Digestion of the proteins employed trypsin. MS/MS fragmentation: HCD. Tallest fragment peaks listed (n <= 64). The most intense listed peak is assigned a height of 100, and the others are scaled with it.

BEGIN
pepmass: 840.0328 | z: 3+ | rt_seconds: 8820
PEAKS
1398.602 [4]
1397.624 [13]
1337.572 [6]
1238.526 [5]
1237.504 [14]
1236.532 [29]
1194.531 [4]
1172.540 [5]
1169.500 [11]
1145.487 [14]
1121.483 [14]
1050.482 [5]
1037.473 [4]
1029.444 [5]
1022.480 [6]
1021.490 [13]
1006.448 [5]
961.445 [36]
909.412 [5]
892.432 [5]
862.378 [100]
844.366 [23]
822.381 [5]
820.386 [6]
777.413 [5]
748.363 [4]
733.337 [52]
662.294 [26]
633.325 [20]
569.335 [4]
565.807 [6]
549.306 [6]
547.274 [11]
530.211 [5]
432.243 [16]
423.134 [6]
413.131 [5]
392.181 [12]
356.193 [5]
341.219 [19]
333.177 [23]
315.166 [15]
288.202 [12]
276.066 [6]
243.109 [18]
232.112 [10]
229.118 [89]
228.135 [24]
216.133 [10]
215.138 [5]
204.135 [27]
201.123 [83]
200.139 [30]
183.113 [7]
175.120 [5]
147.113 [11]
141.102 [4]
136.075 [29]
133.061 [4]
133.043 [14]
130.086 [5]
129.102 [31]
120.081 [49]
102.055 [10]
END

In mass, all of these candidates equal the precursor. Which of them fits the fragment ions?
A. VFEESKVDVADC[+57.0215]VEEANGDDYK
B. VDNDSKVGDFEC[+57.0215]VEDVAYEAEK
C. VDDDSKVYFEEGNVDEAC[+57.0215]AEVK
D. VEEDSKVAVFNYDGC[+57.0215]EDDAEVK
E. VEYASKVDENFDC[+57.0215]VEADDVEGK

It is E, VEYASKVDENFDC[+57.0215]VEADDVEGK. Matched b and y ions per candidate: 2 for A, 1 for B, 2 for C, 3 for D and 17 for E.

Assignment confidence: very high, 99%
Ion assignments:
102.055  E immonium
120.081  F immonium
129.102  y1-H2O
130.086  y1-NH3
133.043  C(cam) immonium
136.075  Y immonium
147.113  y1
201.123  a2
204.135  y2
216.133  SK internal
229.118  b2
276.066  DC[+57.0215] internal
315.166  y3-H2O
333.177  y3
392.181  b3
423.134  FDC[+57.0215] internal
432.243  y4
547.274  y5
662.294  y6
733.337  y7
777.413  b7
844.366  y8-H2O
862.378  y8
892.432  b8
961.445  y9
1021.490  b9
1121.483  y10
1145.487  y20 2+
1397.624  b12